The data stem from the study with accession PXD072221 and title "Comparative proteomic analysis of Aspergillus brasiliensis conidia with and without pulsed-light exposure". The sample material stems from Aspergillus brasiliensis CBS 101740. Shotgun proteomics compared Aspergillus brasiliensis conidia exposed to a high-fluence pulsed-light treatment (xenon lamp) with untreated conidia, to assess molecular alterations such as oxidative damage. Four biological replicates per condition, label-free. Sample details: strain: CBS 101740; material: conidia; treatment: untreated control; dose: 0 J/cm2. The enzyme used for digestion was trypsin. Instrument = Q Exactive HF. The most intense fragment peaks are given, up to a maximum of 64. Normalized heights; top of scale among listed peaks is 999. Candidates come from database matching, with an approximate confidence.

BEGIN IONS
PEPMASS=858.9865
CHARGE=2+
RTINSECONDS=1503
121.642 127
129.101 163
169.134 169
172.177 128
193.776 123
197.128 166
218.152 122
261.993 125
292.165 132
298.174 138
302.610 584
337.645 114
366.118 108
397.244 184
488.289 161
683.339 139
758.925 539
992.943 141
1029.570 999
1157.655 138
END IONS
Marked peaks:
* 129.10 = y1-18
* 169.13 = internal-PV-28
* 197.13 = internal-PV
* 292.17 = internal-YK
* 298.17 = b3
* 397.24 = b4
* 488.29 = internal-PVYK
* 758.93 = y14^2+
* 1029.57 = y10
* 1157.66 = y11
Peptide candidates:
#1 SLPVYKPTDAAVATRK, probability 90%
Modifications: none
Matched intensity: 62%
Backbone bonds with an ion: 5 of 15
Neutral mass: 1715.958 Da
Stretches of unproven order: S1-L2, P7-K16